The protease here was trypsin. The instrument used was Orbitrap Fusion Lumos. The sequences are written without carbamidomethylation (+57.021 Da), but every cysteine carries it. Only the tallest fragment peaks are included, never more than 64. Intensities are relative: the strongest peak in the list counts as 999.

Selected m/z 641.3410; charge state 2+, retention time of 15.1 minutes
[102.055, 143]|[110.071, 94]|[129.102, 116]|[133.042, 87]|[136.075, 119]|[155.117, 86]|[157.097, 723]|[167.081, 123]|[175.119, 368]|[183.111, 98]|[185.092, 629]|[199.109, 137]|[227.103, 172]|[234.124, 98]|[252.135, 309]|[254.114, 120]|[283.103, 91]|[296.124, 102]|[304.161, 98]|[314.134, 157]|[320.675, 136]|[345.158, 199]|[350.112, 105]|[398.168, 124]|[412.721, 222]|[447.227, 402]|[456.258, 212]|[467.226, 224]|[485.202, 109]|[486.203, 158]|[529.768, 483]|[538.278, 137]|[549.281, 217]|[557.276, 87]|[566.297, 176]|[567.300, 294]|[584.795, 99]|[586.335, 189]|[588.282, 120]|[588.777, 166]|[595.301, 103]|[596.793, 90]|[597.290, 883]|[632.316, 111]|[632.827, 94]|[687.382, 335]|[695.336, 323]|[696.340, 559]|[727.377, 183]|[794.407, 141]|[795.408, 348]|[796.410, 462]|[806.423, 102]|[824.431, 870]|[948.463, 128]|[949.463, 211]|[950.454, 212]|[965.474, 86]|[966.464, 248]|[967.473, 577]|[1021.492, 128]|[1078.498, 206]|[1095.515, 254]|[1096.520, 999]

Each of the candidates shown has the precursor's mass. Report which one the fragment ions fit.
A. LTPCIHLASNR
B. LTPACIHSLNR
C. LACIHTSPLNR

Candidate C.

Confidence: 0.99
Fragment assignments:
H immonium 110.071
C(cam) immonium 133.042
y1 175.119
b3 345.158
y7++ 412.721
y9++ 549.281
y10++ 584.795
y5 586.335
b5 595.301
precursor-NH3++ 632.827
y6 687.382
b6 696.340
y7-H2O 806.423
y7 824.431